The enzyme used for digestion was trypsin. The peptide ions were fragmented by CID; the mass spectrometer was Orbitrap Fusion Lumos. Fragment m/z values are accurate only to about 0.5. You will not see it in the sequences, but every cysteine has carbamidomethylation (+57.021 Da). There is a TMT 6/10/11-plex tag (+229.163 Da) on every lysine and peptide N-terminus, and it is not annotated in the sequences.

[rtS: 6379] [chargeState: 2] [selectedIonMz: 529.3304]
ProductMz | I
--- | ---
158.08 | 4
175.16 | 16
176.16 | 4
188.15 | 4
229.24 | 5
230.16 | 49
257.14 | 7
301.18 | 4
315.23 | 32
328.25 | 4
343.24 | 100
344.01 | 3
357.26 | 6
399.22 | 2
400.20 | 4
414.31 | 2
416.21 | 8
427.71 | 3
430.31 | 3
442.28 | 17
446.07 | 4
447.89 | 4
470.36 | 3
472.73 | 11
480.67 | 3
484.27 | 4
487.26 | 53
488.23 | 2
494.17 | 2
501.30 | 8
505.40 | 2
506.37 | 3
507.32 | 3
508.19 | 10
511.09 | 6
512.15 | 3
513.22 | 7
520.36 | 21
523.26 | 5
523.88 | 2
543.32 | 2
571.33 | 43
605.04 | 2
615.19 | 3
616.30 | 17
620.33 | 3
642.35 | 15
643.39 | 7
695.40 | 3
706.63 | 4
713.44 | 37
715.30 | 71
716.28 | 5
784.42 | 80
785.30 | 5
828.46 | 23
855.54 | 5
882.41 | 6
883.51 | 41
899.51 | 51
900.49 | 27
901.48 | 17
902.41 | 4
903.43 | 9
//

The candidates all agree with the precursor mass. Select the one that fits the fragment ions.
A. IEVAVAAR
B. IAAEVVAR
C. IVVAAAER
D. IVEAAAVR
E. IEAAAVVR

Option D, IVEAAAVR. b and y ions matched to peaks: 9 for A, 6 for B, 7 for C, 12 for D and 7 for E.

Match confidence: almost certain, 99%
Fragment matches: 158.08 -> y1-NH3, 175.16 -> y1, 257.14 -> y2-NH3, 315.23 -> a1, 328.25 -> y3-NH3, 343.24 -> b1, 399.22 -> y4-NH3, 414.31 -> a2, 416.21 -> y4, 442.28 -> b2, 487.26 -> y5, 488.23 -> y5 isotope, 520.36 -> p-H2O 2+, 543.32 -> a3, 571.33 -> b3, 616.30 -> y6, 642.35 -> b4, 643.39 -> b4 isotope, 695.40 -> b5-H2O, 713.44 -> b5, 715.30 -> y7, 716.28 -> y7 isotope, 784.42 -> b6, 785.30 -> b6 isotope, 855.54 -> a7, 883.51 -> b7